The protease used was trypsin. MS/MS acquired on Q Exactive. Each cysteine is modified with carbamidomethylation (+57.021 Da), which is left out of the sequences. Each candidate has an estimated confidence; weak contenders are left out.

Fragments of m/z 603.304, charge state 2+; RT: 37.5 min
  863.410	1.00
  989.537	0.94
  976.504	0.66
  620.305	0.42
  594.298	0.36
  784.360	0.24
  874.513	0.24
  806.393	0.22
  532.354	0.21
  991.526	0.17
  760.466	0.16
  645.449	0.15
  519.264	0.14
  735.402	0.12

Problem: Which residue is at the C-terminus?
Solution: K, lysine.

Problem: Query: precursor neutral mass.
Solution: Result 1204.593 Da; calc: (m/z − 1.00728) × 2.

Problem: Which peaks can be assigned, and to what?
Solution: {"y7": 863.41, "y8": 976.50, "y5": 620.31, "p-H2O 2+": 594.30, "b7-H2O": 784.36, "y6": 806.39, "y4": 519.26}

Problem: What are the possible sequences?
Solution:
#1 QTIGWTDWAK	99%